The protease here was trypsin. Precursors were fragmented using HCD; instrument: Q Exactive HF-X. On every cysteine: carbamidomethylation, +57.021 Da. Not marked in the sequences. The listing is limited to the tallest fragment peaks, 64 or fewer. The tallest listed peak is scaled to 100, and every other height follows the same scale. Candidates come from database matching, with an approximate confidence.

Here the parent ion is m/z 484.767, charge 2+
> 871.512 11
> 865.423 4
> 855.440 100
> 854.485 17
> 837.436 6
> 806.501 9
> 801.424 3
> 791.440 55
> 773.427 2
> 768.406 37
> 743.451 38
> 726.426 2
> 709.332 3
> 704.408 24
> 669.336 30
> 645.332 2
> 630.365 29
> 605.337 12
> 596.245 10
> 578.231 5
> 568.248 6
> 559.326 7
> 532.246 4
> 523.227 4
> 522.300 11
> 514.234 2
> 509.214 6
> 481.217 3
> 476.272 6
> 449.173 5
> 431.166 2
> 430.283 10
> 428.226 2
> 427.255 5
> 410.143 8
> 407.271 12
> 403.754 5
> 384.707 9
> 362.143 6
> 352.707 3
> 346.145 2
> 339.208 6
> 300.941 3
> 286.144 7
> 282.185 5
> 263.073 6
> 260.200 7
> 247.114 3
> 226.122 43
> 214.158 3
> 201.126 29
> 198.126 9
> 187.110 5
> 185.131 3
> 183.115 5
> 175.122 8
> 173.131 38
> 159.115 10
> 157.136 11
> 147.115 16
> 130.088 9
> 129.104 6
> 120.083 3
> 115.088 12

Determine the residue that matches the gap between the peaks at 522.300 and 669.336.
The observed gap, 147.036, agrees with the residue mass of methionine (M) with oxidation, 147.035.

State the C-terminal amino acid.
Lysine (K).

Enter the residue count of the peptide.
Peptide length = 8 residues.

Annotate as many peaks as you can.
ion	m/z
y1+	147.115
y2+	260.200
y3+	407.271
y4+	522.300
y5+	669.336
y6+	768.406
y6++	384.707
y7+	855.440
y7++	428.226
b2+	201.126
b6+	709.332
y1-H2O+	129.104
y1-NH3+	130.088
y5-CH4SO+	605.337
y6-CH4SO+	704.408
y6-CH4SO++	352.707
y7-CH4SO+	791.440
y7-H2O+	837.436
b2-H2O+	183.115
b3-H2O+	282.185
b6-CH4SO+	645.332
a2+	173.131
int(SV-CO)	159.115
int(SV)	187.110
int(VM[Oxidation])	247.114
int(M[Oxidation]D)	263.073
int(VM[Oxidation]D)	362.143
int(M[Oxidation]DF)	410.143
int(SVM[Oxidation]D)	449.173
int(VM[Oxidation]DF)	509.214
int(M[Oxidation]DFI)	523.227
immonium F	120.083

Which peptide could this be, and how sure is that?
1. ISVM[Oxidation]DFIK (high)

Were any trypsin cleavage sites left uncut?
No site was missed.

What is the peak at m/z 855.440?
Peak at m/z 855.440, assigned y7+: the last 7 residues (SVMDFIK), charge 1+.

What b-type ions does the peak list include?
b2 and b6.

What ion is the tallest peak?
The peak at m/z 855.440 is y7+: the last 7 residues (SVMDFIK), charge 1+.